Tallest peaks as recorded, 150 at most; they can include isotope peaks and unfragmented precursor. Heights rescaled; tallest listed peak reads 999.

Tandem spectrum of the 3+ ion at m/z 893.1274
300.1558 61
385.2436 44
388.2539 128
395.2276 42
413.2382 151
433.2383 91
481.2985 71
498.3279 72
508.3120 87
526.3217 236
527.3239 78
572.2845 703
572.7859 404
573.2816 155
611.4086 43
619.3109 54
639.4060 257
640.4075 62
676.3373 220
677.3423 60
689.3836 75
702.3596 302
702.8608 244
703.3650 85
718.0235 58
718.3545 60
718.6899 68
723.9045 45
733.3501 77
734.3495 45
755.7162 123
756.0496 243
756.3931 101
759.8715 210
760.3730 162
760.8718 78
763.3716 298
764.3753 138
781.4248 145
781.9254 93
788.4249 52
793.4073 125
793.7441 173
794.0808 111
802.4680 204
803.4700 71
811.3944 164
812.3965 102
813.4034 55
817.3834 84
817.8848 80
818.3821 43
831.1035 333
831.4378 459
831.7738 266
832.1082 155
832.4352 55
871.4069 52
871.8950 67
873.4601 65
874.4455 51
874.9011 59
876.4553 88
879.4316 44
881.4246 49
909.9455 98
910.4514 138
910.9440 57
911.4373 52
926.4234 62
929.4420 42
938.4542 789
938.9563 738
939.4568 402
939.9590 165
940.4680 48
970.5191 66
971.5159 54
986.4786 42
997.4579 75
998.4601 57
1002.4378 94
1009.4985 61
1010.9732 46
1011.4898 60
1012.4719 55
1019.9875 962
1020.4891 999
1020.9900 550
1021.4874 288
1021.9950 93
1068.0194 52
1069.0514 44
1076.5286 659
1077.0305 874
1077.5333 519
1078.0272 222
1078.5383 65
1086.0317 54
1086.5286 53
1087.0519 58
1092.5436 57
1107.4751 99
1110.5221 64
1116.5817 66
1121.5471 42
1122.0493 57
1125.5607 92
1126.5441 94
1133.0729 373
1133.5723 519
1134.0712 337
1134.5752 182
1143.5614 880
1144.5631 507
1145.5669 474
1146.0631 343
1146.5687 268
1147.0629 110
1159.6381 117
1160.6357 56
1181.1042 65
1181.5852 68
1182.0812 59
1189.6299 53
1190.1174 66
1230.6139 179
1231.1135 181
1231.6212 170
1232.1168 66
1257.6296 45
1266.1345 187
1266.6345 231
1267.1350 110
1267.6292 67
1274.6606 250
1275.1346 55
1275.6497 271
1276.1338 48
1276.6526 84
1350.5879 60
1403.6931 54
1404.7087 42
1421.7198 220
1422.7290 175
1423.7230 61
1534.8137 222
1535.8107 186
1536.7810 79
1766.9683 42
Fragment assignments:
| m/z | ion |
|---|---|
| 300.1558 | b3 |
| 385.2436 | a4 |
| 388.2539 | y4 |
| 395.2276 | b4-H2O |
| 413.2382 | b4 |
| 498.3279 | a5 |
| 508.3120 | b5-H2O |
| 526.3217 | b5 |
| 527.3239 | b5 M+1 |
| 572.2845 | y10 2+ |
| 572.7859 | y10 2+ M+1 |
| 611.4086 | a6 |
| 639.4060 | b6 |
| 640.4075 | b6 M+1 |
| 702.3596 | y12 2+ |
| 702.8608 | y12 2+ M+1 |
| 703.3650 | y12 2+ M+2 |
| 759.8715 | y13 2+ |
| 760.3730 | y13 2+ M+1 |
| 760.8718 | y13 2+ M+2 |
| 788.4249 | y7 |
| 793.4073 | y21 3+ |
| 793.7441 | y21 3+ M+1 |
| 794.0808 | y21 3+ M+2 |
| 802.4680 | b7 |
| 803.4700 | b7 M+1 |
| 817.3834 | y14 2+ |
| 817.8848 | y14 2+ M+1 |
| 818.3821 | y14 2+ M+2 |
| 831.1035 | y22 3+ |
| 831.4378 | y22 3+ M+1 |
| 831.7738 | y22 3+ M+2 |
| 832.1082 | y22 3+ M+3 |
| 909.9455 | y16 2+ |
| 910.4514 | y16 2+ M+1 |
| 929.4420 | y17-H2O 2+ |
| 938.4542 | y17 2+ |
| 938.9563 | y17 2+ M+1 |
| 939.4568 | y17 2+ M+2 |
| 939.9590 | y17 2+ M+3 |
| 1010.9732 | y18-H2O 2+ |
| 1019.9875 | y18 2+ |
| 1020.4891 | y18 2+ M+1 |
| 1020.9900 | y18 2+ M+2 |
| 1021.4874 | y18 2+ M+3 |
| 1076.5286 | y19 2+ |
| 1077.0305 | y19 2+ M+1 |
| 1077.5333 | y19 2+ M+2 |
| 1078.0272 | y19 2+ M+3 |
| 1125.5607 | y10-H2O |
| 1126.5441 | y10-NH3 |
| 1133.0729 | y20 2+ |
| 1133.5723 | y20 2+ M+1 |
| 1134.0712 | y20 2+ M+2 |
| 1134.5752 | y20 2+ M+3 |
| 1143.5614 | y10 |
| 1144.5631 | y10 M+1 |
| 1145.5669 | y10 M+2 |
| 1146.5687 | y10 M+3 |
| 1159.6381 | b11 |
| 1160.6357 | b11 M+1 |
| 1230.6139 | b22 2+ |
| 1231.1135 | b22 2+ M+1 |
| 1231.6212 | b22 2+ M+2 |
| 1232.1168 | b22 2+ M+3 |
| 1257.6296 | b12-NH3 |
| 1266.1345 | b23 2+ |
| 1266.6345 | b23 2+ M+1 |
| 1267.1350 | b23 2+ M+2 |
| 1267.6292 | b23 2+ M+3 |
| 1274.6606 | b12 |
| 1421.7198 | b13 |
| 1422.7290 | b13 M+1 |
| 1423.7230 | b13 M+2 |
| 1534.8137 | b14 |
| 1535.8107 | b14 M+1 |
Candidates, best first:
  ADLLLLYGGKDDFIPEEERN[Deamidated]AVAK (0.98)
Mods: deamidation on N20
Formula: C120H189N29O40
Monoisotopic mass: 2676.3647 Da
Share of listed intensity explained: 76%
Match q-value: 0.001
Observed mass: 2676.360 Da
Order not fixed by the main ion series: A1-D2, G9-K10, P15-E17, E18-N20, A21-V22

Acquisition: Peptides were produced with trypsin as the protease. Fragmentation was carried out by CID, with LTQ Orbitrap Velos as the instrument.